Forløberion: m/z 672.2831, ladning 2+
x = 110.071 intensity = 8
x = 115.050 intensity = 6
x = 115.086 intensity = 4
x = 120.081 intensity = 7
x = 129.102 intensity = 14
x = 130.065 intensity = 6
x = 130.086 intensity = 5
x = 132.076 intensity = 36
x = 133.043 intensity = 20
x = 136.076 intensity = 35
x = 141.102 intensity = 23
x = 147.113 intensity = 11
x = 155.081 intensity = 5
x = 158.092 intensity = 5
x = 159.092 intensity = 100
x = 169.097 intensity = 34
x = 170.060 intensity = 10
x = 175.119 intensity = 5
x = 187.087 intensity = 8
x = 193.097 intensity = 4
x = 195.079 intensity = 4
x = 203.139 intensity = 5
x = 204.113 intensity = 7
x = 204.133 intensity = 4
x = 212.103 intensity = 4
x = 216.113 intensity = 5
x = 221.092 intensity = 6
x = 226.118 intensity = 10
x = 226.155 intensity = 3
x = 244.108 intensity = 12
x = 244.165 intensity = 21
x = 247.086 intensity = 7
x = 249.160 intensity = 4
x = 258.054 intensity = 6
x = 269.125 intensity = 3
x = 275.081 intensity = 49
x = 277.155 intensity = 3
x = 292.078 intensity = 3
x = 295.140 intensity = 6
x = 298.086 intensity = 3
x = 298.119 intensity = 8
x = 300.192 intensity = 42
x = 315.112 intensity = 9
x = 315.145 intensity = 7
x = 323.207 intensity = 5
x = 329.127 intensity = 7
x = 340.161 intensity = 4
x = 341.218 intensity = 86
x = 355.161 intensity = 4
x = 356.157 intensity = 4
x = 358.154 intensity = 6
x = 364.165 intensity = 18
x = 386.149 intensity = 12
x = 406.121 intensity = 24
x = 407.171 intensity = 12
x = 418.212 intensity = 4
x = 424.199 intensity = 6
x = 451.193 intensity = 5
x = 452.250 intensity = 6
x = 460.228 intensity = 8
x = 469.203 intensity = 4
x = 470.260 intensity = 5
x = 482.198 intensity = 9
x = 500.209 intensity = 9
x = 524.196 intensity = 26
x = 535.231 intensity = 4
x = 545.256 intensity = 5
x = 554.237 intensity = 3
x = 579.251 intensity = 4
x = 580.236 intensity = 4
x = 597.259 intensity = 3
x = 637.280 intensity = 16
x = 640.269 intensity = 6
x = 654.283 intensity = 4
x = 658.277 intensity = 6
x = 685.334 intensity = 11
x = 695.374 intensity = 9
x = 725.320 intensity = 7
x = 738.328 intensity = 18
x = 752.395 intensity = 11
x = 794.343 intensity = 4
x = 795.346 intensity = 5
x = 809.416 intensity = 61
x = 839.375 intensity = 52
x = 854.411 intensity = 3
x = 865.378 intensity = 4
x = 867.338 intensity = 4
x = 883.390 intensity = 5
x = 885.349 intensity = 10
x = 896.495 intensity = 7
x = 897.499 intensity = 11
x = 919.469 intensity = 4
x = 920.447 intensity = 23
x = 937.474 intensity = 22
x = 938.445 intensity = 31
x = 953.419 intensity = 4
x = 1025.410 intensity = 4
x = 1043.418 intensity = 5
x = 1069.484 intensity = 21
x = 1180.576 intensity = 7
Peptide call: NC(+57.02)MVTTLC(+57.02)C(+57.02)GK
Assignment confidence: 99%
Formula: C51H90N16O18S4
Theoretical neutral mass: 1342.5502 Da
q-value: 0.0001
Source protein: Rhodopsin (RHO, P02699)
Organism: Bos taurus
Measured neutral mass: 1342.552 Da
Order not fixed by the main ion series: N1-C2
Fragment ions: 129.10 y1-H2O | 130.09 y1-NH3 | 133.04 C(cam) immonium | 147.11 y1 | 204.13 y2 | 247.09 a2 | 258.05 b2-NH3 | 275.08 b2 | 364.17 y3 | 406.12 b3 | 524.20 y4 | 637.28 y5 | 738.33 y6 | 839.38 y7 | 938.45 y8 | 1069.48 y9

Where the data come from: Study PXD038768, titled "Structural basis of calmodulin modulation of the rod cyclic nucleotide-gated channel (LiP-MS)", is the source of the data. Species of origin: Bos taurus. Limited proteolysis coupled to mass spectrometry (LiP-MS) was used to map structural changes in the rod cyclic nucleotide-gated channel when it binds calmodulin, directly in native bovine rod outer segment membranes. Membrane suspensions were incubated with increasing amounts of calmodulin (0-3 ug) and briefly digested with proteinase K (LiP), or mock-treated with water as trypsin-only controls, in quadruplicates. Cleaved with trypsin. Instrument used: Orbitrap Exploris 480. Fragmentation used: HCD.